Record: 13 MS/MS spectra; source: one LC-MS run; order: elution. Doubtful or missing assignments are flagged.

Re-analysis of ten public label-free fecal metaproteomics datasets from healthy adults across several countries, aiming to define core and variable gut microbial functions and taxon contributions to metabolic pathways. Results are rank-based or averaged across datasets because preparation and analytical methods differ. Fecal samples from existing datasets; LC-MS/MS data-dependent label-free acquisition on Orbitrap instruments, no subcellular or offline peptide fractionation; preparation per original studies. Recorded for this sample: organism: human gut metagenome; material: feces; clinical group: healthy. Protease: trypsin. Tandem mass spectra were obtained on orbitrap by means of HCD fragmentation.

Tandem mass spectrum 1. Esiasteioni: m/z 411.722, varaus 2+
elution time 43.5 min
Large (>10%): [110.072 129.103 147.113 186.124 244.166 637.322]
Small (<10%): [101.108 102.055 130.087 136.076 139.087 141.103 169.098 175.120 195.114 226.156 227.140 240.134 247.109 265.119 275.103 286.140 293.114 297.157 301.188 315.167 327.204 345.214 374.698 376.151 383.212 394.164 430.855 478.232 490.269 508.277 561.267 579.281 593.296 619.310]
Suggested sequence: GKEYTPK
Est. probability: 99%
Interpreted peaks: {"K immonium": 101.108, "E immonium": 102.055, "y1-H2O": 129.103, "y1-NH3": 130.087, "Y immonium": 136.076, "y1": 147.113, "b2-NH3": 169.098, "b2": 186.124, "y2-H2O": 226.156, "y2-NH3": 227.140, "y2": 244.166, "int YT-H2O": 247.109, "int YT": 265.119, "int EY-H2O": 275.103, "int EY": 293.114, "b3-H2O": 297.157, "b3": 315.167, "y3-H2O": 327.204, "y3": 345.214, "y6-NH3 2+": 374.698, "int EYT-H2O": 376.151, "y6 2+": 383.212, "int EYT": 394.164, "b4": 478.232, "y4-H2O": 490.269, "y4": 508.277, "b5-H2O": 561.267, "b5": 579.281, "y5-H2O": 619.310, "y5": 637.322}

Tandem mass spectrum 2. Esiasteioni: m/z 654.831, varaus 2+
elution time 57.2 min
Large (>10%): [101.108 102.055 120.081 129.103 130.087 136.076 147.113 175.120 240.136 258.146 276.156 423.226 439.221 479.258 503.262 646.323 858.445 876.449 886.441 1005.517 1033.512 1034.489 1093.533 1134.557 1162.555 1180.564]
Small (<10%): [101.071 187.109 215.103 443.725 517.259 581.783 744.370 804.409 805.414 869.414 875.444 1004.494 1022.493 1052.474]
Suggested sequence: KSAADRDAAFEK
Est. probability: 99%
Interpreted peaks: {"a1": 101.108, "E immonium": 102.055, "F immonium": 120.081, "y1-H2O": 129.103, "y1-NH3": 130.087, "y1": 147.113, "y2-H2O": 258.146, "y2": 276.156, "y3": 423.226, "b9 2+": 443.725, "b10 2+": 517.259, "b11 2+": 581.783, "p-NH3 2+": 646.323, "b7": 744.370, "a9": 858.445, "b9-NH3": 869.414, "b9": 886.441, "a10": 1005.517, "y9": 1022.493, "b10": 1033.512, "y10": 1093.533, "a11": 1134.557, "b11": 1162.555, "y11": 1180.564}

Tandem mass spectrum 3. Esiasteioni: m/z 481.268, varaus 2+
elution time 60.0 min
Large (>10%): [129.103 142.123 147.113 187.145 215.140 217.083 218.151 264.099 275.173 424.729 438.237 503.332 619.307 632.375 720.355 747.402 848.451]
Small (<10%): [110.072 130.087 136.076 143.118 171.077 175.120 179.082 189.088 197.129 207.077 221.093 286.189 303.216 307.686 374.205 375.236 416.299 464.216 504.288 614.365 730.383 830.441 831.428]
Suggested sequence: ITDESIRK
Est. probability: 99%
Interpreted peaks: {"y1-H2O": 129.103, "y1-NH3": 130.087, "y1": 147.113, "a2": 187.145, "int TD-CO": 189.088, "b2-H2O": 197.129, "b2": 215.140, "int TD": 217.083, "y2-NH3": 286.189, "y2": 303.216, "y5-H2O 2+": 307.686, "y6 2+": 374.205, "y3": 416.299, "y7 2+": 424.729, "y4": 503.332, "y5-H2O": 614.365, "y5": 632.375, "y6-NH3": 730.383, "y6": 747.402, "y7-H2O": 830.441, "y7-NH3": 831.428, "y7": 848.451}

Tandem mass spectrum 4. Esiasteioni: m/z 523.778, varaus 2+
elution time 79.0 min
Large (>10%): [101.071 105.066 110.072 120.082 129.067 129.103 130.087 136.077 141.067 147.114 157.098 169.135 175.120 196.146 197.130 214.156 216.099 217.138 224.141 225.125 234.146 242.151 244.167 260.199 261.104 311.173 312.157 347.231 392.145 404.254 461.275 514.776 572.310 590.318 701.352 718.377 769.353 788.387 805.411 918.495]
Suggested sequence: QLSQEGGSLK
Est. probability: 99%
Interpreted peaks: {"a1": 101.071, "y1-H2O": 129.103, "y1-NH3": 130.087, "y1": 147.114, "a2": 214.156, "int SQ": 216.099, "b2-H2O": 224.141, "b2-NH3": 225.125, "b2": 242.151, "y2": 260.199, "b3-H2O": 311.173, "b3-NH3": 312.157, "y3": 347.231, "y4": 404.254, "y5": 461.275, "p-H2O 2+": 514.776, "y6-H2O": 572.310, "y6": 590.318, "y7-NH3": 701.352, "y7": 718.377, "b8-H2O": 769.353, "y8-NH3": 788.387, "y8": 805.411, "y9": 918.495}

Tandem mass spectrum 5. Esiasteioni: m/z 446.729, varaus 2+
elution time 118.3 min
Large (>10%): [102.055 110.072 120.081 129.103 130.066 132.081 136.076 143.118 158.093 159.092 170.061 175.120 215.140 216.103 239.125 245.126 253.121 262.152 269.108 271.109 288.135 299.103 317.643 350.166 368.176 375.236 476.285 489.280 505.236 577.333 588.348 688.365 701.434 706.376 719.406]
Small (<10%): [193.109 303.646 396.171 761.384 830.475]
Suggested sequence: WETTISR
Est. probability: 99%
Interpreted peaks: {"E immonium": 102.055, "y1-NH3": 158.093, "W immonium": 159.092, "y1": 175.120, "int TI": 215.140, "y2-NH3": 245.126, "y2": 262.152, "a2": 288.135, "y3": 375.236, "y4": 476.285, "y5": 577.333, "y6-H2O": 688.365, "y6": 706.376}

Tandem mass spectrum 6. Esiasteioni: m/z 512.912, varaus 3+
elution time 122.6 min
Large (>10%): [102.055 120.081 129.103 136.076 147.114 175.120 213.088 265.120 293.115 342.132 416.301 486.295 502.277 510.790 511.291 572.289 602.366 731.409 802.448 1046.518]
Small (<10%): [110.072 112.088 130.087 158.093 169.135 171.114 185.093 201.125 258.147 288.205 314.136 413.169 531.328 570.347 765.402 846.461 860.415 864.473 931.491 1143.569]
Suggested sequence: YETPDEAEADIRK
Est. probability: 99%
Interpreted peaks: {"E immonium": 102.055, "R-NH3 immonium": 112.088, "y1-H2O": 129.103, "y1-NH3": 130.087, "Y immonium": 136.076, "y1": 147.114, "int PD-CO": 185.093, "int PD": 213.088, "a2": 265.120, "b2": 293.115, "int TPD": 314.136, "int PDE": 342.132, "int PDEA": 413.169, "y3": 416.301, "y4": 531.328, "y10 2+": 572.289, "y5": 602.366, "y6": 731.409, "y7": 802.448, "y8": 931.491, "y9": 1046.518, "y10": 1143.569}

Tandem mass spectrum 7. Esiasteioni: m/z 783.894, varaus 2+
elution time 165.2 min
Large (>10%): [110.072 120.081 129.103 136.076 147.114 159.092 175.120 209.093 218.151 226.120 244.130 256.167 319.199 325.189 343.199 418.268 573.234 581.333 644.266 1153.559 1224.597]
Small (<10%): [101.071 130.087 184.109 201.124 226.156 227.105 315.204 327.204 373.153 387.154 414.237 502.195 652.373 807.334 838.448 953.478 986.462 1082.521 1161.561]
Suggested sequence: DKVAAEDWAYVTAK
Est. probability: 99%
Interpreted peaks: {"y1-H2O": 129.103, "y1-NH3": 130.087, "Y immonium": 136.076, "y1": 147.114, "W immonium": 159.092, "y2-NH3": 201.124, "y2": 218.151, "b2-H2O": 226.120, "b2-NH3": 227.105, "b2": 244.130, "a3": 315.204, "y3": 319.199, "b3-H2O": 325.189, "b3": 343.199, "int DWA": 373.153, "int AAED": 387.154, "b4": 414.237, "y4": 418.268, "int AEDW": 502.195, "y5": 581.333, "y6": 652.373, "y7": 838.448, "y8": 953.478, "b9": 986.462, "y9": 1082.521, "y10": 1153.559, "y11": 1224.597}

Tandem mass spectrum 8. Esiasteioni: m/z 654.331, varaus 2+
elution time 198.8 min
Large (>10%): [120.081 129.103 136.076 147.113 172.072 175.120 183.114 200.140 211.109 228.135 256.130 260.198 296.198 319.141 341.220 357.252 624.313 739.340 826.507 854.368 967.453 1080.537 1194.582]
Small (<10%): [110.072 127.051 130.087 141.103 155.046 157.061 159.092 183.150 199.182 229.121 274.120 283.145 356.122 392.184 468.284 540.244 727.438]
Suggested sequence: INLLDDNSFTR
Est. probability: 99%
Interpreted peaks: {"F immonium": 120.081, "y1": 175.120, "a2": 200.140, "b2-NH3": 211.109, "b2": 228.135, "int LD": 229.121, "b3": 341.220, "y5": 624.313, "y6": 739.340, "y7": 854.368, "y8": 967.453, "y9": 1080.537, "y10": 1194.582}

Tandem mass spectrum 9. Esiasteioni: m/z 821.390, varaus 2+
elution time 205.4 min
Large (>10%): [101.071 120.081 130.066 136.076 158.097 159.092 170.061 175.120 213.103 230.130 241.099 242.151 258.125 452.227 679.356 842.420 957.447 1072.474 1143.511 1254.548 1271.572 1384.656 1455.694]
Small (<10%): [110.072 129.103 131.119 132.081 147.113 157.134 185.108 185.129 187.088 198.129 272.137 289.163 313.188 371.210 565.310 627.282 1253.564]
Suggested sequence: WAIQADDYNLYNR
Est. probability: 99%
Interpreted peaks: {"Q immonium": 101.071, "Y immonium": 136.076, "int AI-CO": 157.134, "W immonium": 159.092, "y1": 175.120, "int AI": 185.129, "a2": 230.130, "int IQ": 242.151, "b2": 258.125, "y2-NH3": 272.137, "y2": 289.163, "int AIQ": 313.188, "b3": 371.210, "y3": 452.227, "y4": 565.310, "y10-H2O 2+": 627.282, "y5": 679.356, "y6": 842.420, "y7": 957.447, "y8": 1072.474, "y9": 1143.511, "y10-H2O": 1253.564, "y10-NH3": 1254.548, "y10": 1271.572, "y11": 1384.656, "y12": 1455.694}

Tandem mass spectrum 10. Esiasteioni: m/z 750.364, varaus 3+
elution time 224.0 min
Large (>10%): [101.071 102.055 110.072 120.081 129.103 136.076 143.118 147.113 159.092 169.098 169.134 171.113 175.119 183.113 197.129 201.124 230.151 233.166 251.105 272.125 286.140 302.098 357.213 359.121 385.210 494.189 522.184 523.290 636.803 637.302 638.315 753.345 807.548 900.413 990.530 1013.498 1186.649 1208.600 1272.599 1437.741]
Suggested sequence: IGADDYITKPFSM[Oxidation]EELTFR
Est. probability: 60%
Alternative assignments: another sequence or form (confidence 40%)
Interpreted peaks: {"E immonium": 102.055, "F immonium": 120.081, "Y immonium": 136.076, "a2": 143.118, "b2": 171.113, "y1": 175.119, "int ADD": 302.098, "int GADD": 359.121, "y10 2+": 636.803, "y10 2+ isotope": 637.302, "y10-CH4SO": 1208.600, "y10": 1272.599, "y12-CH4SO": 1437.741}

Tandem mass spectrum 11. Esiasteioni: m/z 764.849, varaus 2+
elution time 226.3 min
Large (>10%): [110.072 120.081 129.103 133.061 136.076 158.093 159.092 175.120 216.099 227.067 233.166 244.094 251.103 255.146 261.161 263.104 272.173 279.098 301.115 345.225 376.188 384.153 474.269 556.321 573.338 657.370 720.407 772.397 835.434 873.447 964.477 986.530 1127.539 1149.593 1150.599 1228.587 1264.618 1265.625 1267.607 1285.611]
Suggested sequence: DQGTYEDFVEGLR
Est. probability: 99%
Interpreted peaks: {"F immonium": 120.081, "Y immonium": 136.076, "y1-NH3": 158.093, "y1": 175.120, "a2": 216.099, "b2-NH3": 227.067, "b2": 244.094, "int DF": 263.104, "b3": 301.115, "y3": 345.225, "int FVE": 376.188, "b4-H2O": 384.153, "y4": 474.269, "y5": 573.338, "y6": 720.407, "y7": 835.434, "y8": 964.477, "y9": 1127.539, "y10": 1228.587, "y11-H2O": 1267.607, "y11": 1285.611}

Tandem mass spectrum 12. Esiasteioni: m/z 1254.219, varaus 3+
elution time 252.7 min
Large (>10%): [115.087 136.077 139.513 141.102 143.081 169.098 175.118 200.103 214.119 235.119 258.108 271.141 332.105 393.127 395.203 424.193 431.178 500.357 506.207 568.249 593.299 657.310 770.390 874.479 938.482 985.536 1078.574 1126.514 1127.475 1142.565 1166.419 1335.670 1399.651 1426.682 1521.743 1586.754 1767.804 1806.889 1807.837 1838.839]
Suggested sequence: AAAAGENEEWTTDYPHFADVADQEGFPAIATM[Oxidation]YR
Est. probability: 90%
Interpreted peaks: {"a2": 115.087, "Y immonium": 136.077, "b2": 143.081, "y1": 175.118, "int AAG": 200.103, "b3": 214.119, "int AGE": 258.108, "int AAAG": 271.141, "y4-H2O": 568.249, "y5": 657.310, "y6": 770.390, "y8-CH4SO": 874.479, "y8": 938.482, "y10-CH4SO": 1078.574, "y20 2+": 1126.514, "y10": 1142.565, "y12-CH4SO": 1335.670, "y12": 1399.651}

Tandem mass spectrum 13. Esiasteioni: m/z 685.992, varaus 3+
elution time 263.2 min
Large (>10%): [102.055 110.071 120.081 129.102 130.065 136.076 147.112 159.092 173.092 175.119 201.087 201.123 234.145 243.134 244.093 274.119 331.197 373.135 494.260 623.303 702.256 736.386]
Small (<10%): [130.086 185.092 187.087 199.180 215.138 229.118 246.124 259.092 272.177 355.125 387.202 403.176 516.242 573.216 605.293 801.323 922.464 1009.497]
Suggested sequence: AEENEEVVFSWIEYPSK
Est. probability: 99%
Interpreted peaks: {"E immonium": 102.055, "F immonium": 120.081, "y1-H2O": 129.102, "y1-NH3": 130.086, "Y immonium": 136.076, "y1": 147.112, "W immonium": 159.092, "a2": 173.092, "int PS": 185.092, "b2": 201.087, "int EV-CO": 201.123, "int IE-CO": 215.138, "int EV": 229.118, "y2": 234.145, "int IE": 243.134, "int EN": 244.093, "int SW-CO": 246.124, "int EE": 259.092, "int SW": 274.119, "y3": 331.197, "int EEN-H2O": 355.125, "int EEN": 373.135, "int SWI": 387.202, "y4": 494.260, "int SWIE": 516.242, "b5": 573.216, "y5-H2O": 605.293, "y5": 623.303, "b6": 702.256, "y6": 736.386, "b7": 801.323, "y7": 922.464, "y8": 1009.497}